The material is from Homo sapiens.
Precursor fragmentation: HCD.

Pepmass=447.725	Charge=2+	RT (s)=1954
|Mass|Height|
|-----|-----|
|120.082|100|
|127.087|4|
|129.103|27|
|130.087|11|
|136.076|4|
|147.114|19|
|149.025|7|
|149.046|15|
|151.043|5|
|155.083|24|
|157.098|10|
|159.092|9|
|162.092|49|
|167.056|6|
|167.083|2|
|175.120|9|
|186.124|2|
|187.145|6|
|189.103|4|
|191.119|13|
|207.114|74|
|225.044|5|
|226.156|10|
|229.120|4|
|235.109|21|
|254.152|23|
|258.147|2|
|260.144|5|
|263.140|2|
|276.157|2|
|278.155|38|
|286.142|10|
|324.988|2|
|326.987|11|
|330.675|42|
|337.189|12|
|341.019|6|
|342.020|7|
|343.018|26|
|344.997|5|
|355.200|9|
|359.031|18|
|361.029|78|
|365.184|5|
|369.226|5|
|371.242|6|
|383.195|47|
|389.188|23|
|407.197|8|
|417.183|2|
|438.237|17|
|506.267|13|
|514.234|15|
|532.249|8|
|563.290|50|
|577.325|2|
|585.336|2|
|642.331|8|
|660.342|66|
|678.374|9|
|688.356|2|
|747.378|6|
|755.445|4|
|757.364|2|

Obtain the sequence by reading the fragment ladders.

Precursor at m/z 447.725 and 2+, hence neutral mass 893.435 Da.

From a start of water plus a proton (19.018), the y ions read from the C-terminal end:
y1 147.114: +128.096 = K
y2 278.155: +131.041 = M
y3 407.197: +129.042 = E
y4 506.267: +99.070 = V
y5 563.290: +57.023 = G
y6 660.342: +97.052 = P
y7 747.378: +87.036 = S
Gap between the last y ion and the whole peptide (MH+): 147.06 = F

Stepping through the b ions from the N-terminus, beginning from a proton (1.007):
b2 235.109: +234.102 = a gap that could be A + Y, or F + S, or H + P
b4 389.188: +154.079 = a gap that could be G + P

Match: FSPGVEMK, calculated mass 893.432 Da.

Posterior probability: 99%
Peak identities:
ion	m/z
Imm-F	120.082
PG-CO internal	127.087
y(1)-H2O	129.103
y(1)-NH3	130.087
y(1)	147.114
PG internal	155.083
GV internal	157.098
a(2)	207.114
VE internal	229.120
b(2)	235.109
PGV internal	254.152
y(2)-H2O	260.144
y(2)	278.155
GVE internal	286.142
y(6)^2	330.675
y(7)-H2O^2	365.184
PGVE internal	383.195
b(4)	389.188
y(3)	407.197
GVEM internal	417.183
y(4)	506.267
PGVEM internal	514.234
y(5)	563.290
y(6)-H2O	642.331
y(6)	660.342
y(7)	747.378